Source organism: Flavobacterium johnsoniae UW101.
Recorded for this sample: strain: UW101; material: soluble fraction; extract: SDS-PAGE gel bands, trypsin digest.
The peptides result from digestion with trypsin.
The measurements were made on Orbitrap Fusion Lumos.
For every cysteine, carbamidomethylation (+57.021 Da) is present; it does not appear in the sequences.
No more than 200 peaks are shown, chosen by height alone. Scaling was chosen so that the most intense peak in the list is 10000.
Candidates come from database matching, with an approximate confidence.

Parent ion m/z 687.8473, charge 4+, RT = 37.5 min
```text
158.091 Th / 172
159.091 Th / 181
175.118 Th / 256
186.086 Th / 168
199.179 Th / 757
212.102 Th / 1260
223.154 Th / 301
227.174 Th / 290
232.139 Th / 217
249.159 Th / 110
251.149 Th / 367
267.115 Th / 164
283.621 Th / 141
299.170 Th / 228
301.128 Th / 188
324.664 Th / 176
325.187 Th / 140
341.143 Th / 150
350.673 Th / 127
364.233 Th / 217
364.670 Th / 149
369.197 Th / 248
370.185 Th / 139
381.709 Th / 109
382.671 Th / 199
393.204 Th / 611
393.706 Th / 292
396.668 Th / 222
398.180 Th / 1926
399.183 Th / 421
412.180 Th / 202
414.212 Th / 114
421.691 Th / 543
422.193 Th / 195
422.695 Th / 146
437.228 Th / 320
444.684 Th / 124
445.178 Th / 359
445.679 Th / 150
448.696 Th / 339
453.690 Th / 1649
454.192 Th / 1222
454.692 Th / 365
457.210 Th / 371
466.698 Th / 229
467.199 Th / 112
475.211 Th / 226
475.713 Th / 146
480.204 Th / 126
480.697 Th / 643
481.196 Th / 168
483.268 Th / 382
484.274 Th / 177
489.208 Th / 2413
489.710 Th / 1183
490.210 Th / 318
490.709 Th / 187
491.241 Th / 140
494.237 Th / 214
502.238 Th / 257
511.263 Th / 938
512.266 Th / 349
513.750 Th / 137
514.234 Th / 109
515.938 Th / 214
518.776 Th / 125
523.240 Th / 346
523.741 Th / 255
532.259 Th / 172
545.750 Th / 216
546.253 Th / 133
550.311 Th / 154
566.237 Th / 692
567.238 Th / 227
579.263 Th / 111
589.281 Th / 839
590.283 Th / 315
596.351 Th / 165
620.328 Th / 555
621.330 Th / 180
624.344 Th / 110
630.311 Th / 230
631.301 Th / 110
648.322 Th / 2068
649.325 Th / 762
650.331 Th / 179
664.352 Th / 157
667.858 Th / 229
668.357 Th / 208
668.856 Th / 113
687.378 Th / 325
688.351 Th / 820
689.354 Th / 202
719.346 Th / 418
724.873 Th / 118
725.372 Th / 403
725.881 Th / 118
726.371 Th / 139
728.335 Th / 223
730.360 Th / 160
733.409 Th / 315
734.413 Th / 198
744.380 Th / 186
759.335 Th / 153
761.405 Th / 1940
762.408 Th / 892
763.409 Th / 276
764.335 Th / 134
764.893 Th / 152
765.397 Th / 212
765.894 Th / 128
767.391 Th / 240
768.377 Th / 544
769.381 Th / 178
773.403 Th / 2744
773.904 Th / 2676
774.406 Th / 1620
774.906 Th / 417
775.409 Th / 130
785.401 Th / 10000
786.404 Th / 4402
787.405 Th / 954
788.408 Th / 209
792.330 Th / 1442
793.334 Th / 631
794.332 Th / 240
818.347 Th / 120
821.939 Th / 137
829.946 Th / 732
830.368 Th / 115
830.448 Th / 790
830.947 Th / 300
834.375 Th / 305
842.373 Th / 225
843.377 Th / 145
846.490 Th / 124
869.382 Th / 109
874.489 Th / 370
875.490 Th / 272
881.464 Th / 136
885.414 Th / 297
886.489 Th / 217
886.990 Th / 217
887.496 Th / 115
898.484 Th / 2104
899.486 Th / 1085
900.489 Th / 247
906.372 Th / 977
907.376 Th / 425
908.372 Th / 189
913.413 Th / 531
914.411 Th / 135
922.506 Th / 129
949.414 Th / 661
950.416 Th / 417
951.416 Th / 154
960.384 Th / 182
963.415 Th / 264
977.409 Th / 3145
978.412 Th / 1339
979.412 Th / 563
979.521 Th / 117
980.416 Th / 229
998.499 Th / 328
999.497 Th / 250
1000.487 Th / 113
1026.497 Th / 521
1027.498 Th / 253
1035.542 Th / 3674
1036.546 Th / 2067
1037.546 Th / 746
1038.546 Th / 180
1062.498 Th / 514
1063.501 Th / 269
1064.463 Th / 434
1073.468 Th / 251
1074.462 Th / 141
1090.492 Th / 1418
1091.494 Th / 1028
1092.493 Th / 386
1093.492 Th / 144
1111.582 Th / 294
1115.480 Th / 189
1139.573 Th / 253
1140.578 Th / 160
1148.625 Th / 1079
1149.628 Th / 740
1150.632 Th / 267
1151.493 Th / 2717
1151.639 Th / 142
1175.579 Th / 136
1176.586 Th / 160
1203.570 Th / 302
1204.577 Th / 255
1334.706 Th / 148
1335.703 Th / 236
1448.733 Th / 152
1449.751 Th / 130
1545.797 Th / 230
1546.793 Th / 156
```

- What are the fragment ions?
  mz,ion
175.118,y1
232.139,y2
369.197,y3
532.259,y4
589.281,y5
785.401,y7
393.204,y7^2
898.484,y8
1035.542,y9
1148.625,y10
1334.706,y11
667.858,y11^2
1448.733,y12
724.873,y12^2
1545.797,y13
773.403,y13^2
515.938,y13^3
829.946,y14^2
886.489,y15^2
566.237,b4
283.621,b4^2
792.330,b6
396.668,b6^2
906.372,b7
453.690,b7^2
977.409,b8
489.208,b8^2
1090.492,b9
545.750,b9^2
1203.570,b10
158.091,y1-17
768.377,y7-17
881.464,y8-17
764.893,y13-17^2
502.238,b4-64
728.335,b6-64
842.373,b7-64
444.684,b7-18^2
445.178,b7-17^2
913.413,b8-64
960.384,b8-17
480.204,b8-18^2
480.697,b8-17^2
1026.497,b9-64
1073.468,b9-17
1139.573,b10-64
267.115,a2
764.335,a6
949.414,a8
1062.498,a9
1175.579,a10
186.086,NA internal
199.179,LL-28 internal
212.102,PN internal
223.154,LH-28 internal
227.174,LL internal
251.149,LH internal
299.170,NAL internal
301.128,NW internal
325.187,LPN internal
341.143,PEN internal
364.233,LHI internal
398.180,PNW internal
412.180,PENA internal
414.212,NWL internal
437.228,WLH internal
511.263,LPNW internal
550.311,WLHI internal
648.322,PNWLH internal
761.405,PNWLHI internal
159.091,imm. W
393.706,y7^2 iso1
399.183,PNW internal iso1
445.679,b7-17^2 iso1
454.192,b7^2 iso1
454.692,b7^2 iso2
481.196,b8-17^2 iso1
489.710,b8^2 iso1
490.210,b8^2 iso2
490.709,b8^2 iso3
512.266,LPNW internal iso1
546.253,b9^2 iso1
567.238,b4 iso1
590.283,y5 iso1
649.325,PNWLH internal iso1
650.331,PNWLH internal iso2
668.357,y11^2 iso1
668.856,y11^2 iso2
762.408,PNWLHI internal iso1
763.409,PNWLHI internal iso2
765.397,y13-17^2 iso1
765.894,y13-17^2 iso2
769.381,y7-17 iso1
773.904,y13^2 iso1
774.406,y13^2 iso2
774.906,y13^2 iso3
786.404,y7 iso1
787.405,y7 iso2
788.408,y7 iso3
793.334,b6 iso1
794.332,b6 iso2
830.448,y14^2 iso1
830.947,y14^2 iso2
843.377,b7-64 iso1
886.990,y15^2 iso1
887.496,y15^2 iso2
899.486,y8 iso1
900.489,y8 iso2
907.376,b7 iso1
908.372,b7 iso2
914.411,b8-64 iso1
950.416,a8 iso1
951.416,a8 iso2
978.412,b8 iso1
979.412,b8 iso2
980.416,b8 iso3
1027.498,b9-64 iso1
1036.546,y9 iso1
1037.546,y9 iso2
1038.546,y9 iso3
1063.501,a9 iso1
1074.462,b9-17 iso1
1091.494,b9 iso1
1092.493,b9 iso2
1093.492,b9 iso3
1140.578,b10-64 iso1
1149.628,y10 iso1
1150.632,y10 iso2
1151.639,y10 iso3
1176.586,a10 iso1
1204.577,b10 iso1
1335.703,y11 iso1
1546.793,y13 iso1

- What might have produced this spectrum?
  #1 M(+15.99)FRDPENALLPNWLHIPVGYHGR (99%)

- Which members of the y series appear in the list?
  y1, y2, y3, y4, y5, y7, y8, y9, y10, y11, y12, y13, y14 and y15.